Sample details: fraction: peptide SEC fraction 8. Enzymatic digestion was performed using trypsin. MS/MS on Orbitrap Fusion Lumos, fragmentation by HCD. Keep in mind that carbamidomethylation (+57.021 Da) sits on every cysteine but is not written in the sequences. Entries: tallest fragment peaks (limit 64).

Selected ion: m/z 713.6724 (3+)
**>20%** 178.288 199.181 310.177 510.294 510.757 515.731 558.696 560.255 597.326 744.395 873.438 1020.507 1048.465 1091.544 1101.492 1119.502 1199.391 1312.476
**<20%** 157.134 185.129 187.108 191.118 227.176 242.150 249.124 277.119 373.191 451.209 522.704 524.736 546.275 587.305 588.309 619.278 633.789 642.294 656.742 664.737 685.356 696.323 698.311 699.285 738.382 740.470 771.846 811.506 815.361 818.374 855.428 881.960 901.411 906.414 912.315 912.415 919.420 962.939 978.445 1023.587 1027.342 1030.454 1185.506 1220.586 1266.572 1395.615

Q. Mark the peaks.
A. 744.395 [y6+] | 873.438 [y7+] | 1020.507 [y8+] | 1119.502 [b12+] | 1048.465 [b11+] | 1091.544 [y9+] | 597.326 [y5+] | 310.177 [y2+] | 1101.492 [b12-H2O+] | 510.757 [y8++] | 510.294 [y4+] | 277.119 [internal FE] | 818.374 [b9+] | 901.411 [b10-H2O+] | 1395.615 [b14+] | 919.420 [b10+] | 1030.454 [b11-H2O+] | 157.134 [a2+] | 1220.586 [y10+] | 242.150 [b3+] | 185.129 [b2+] | 546.275 [y9++] | 855.428 [y7-H2O+] | 1266.572 [b13+] | 373.191 [b4+] | 249.124 [internal FE-CO]

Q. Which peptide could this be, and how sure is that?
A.
- LAGMTGTADTEAFEFSSIYK | 99%

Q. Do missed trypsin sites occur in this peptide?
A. The peptide contains none.

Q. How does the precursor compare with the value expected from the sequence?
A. The theoretical m/z is 713.6699, which gives an error of +3.5 ppm.

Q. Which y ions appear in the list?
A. y2, y4, y5, y6, y7, y8, y9 and y10.

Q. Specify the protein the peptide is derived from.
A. Protein translocase subunit SecA (secA, Q8X996), residues 387 to 406.